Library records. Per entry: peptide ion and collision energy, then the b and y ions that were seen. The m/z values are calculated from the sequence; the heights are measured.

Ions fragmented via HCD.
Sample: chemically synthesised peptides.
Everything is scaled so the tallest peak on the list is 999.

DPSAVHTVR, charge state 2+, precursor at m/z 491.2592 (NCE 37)
175.119 [350] (y1+)
213.087 [200] (b2+)
256.651 [250] (y4++)
274.187 [80] (y2+)
300.119 [210] (b3+)
306.185 [100] (y5++)
341.703 [80] (y6++)
371.156 [110] (b4+)
375.235 [370] (y3+)
385.219 [160] (y7++)
433.746 [240] (y8++)
470.225 [50] (b5+)
512.294 [999] (y4+)
611.362 [629] (y5+)
682.399 [579] (y6+)
769.432 [949] (y7+)
866.484 [20] (y8+)

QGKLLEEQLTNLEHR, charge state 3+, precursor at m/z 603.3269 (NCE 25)
156.593 [50] (y2++)
175.119 [220] (y1+)
186.087 [40] (b2+)
277.656 [40] (y4++)
312.178 [230] (y2+)
334.677 [120] (y5++)
385.201 [280] (y6++)
399.721 [50] (b7++)
427.266 [50] (b4+)
441.220 [310] (y3+)
441.743 [170] (y7++)
463.751 [240] (b8++)
505.773 [80] (y8++)
520.293 [210] (b9++)
540.350 [40] (b5+)
554.305 [280] (y4+)
570.294 [150] (y9++)
570.817 [80] (b10++)
627.838 [30] (b11++)
634.815 [180] (y10++)
668.347 [719] (y5+)
684.380 [30] (b12++)
691.357 [230] (y11++)
747.899 [260] (y12++)
748.901 [30] (b13++)
769.395 [999] (y6+)
798.436 [100] (b7+)
811.947 [110] (y13++)
817.431 [50] (b14++)
840.457 [140] (y14++)
882.479 [380] (y7+)
926.494 [180] (b8+)
1010.538 [80] (y8+)
1039.578 [40] (b9+)
1140.626 [30] (b10+)

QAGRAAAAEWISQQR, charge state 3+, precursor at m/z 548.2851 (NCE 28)
175.119 [90] (y1+)
303.178 [50] (y2+)
313.672 [20] (b7++)
316.180 [50] (y5++)
349.191 [30] (b8++)
409.219 [80] (y6++)
413.712 [40] (b9++)
431.236 [80] (y3+)
484.263 [10] (b5+)
506.752 [100] (b10++)
518.268 [999] (y4+)
555.300 [20] (b6+)
606.810 [20] (b12++)
626.337 [60] (b7+)
631.352 [480] (y5+)
697.374 [80] (b8+)
722.376 [110] (y13++)
757.895 [90] (y14++)
817.432 [210] (y6+)
826.417 [430] (b9+)
946.474 [40] (y7+)
1012.496 [120] (b10+)

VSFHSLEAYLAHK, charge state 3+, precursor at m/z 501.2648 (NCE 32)
147.113 [260] (y1+)
187.108 [180] (b2+)
234.650 [100] (y4++)
279.637 [30] (b5++)
284.172 [859] (y2+)
316.182 [200] (y5++)
351.700 [170] (y6++)
355.209 [839] (y3+)
400.701 [100] (b7++)
436.219 [70] (b8++)
468.293 [979] (y4+)
471.235 [140] (b4+)
472.764 [30] (y8++)
516.280 [30] (y9++)
558.267 [210] (b5+)
574.293 [40] (b10++)
584.809 [699] (y10++)
631.356 [709] (y5+)
658.343 [260] (y11++)
671.351 [240] (b6+)
678.341 [30] (b12++)
701.859 [819] (y12++)
702.393 [999] (y6+)
800.394 [420] (b7+)
831.436 [440] (y7+)
871.431 [500] (b8+)
944.520 [240] (y8+)
1031.552 [549] (y9+)
1034.494 [180] (b9+)
1168.611 [60] (y10+)
1218.615 [40] (b11+)

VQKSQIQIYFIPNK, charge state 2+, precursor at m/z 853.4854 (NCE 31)
147.113 [80] (y1+)
228.134 [170] (b2+)
261.156 [90] (y2+)
356.229 [40] (b3+)
358.208 [999] (y3+)
443.261 [40] (b4+)
463.277 [20] (b8++)
471.293 [100] (y4+)
544.809 [20] (b9++)
571.320 [40] (b5+)
618.361 [60] (y5+)
684.404 [60] (b6+)
739.922 [180] (y12++)
781.424 [110] (y6+)
803.951 [30] (y13++)
812.462 [30] (b7+)
894.508 [60] (y7+)
925.547 [60] (b8+)
1022.567 [100] (y8+)
1088.610 [40] (b9+)
1135.651 [50] (y9+)
1235.678 [70] (b10+)
1263.710 [50] (y10+)
1348.762 [120] (b11+)
1350.742 [140] (y11+)
1478.837 [70] (y12+)

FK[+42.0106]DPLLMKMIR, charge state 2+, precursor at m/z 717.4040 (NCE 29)
175.119 [80] (y1+)
288.203 [30] (y2+)
318.181 [350] (b2+)
433.208 [509] (b3+)
501.304 [460] (y8++)
547.338 [40] (y4+)
558.817 [150] (y9++)
643.870 [110] (y10++)
678.379 [170] (y5+)
756.429 [30] (b6+)
791.463 [130] (y6+)
887.470 [30] (b7+)
904.547 [40] (y7+)
1001.600 [999] (y8+)
1116.627 [769] (y9+)
1146.605 [30] (b9+)

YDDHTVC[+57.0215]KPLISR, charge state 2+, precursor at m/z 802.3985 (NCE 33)
175.119 [221] (y1+)
262.151 [221] (y2+)
279.098 [39] (b2+)
375.235 [104] (y3+)
394.124 [39] (b3+)
437.252 [26] (y7++)
488.319 [39] (y4+)
531.183 [298] (b4+)
537.310 [65] (y9++)
585.372 [843] (y5+)
605.840 [597] (y10++)
632.231 [428] (b5+)
663.353 [441] (y11++)
713.467 [311] (y6+)
720.867 [130] (y12++)
731.299 [195] (b6+)
873.497 [999] (y7+)
891.330 [91] (b7+)
972.566 [818] (y8+)
1019.425 [65] (b8+)
1073.614 [818] (y9+)
1229.562 [13] (b10+)
1325.699 [26] (y11+)
1342.646 [26] (b11+)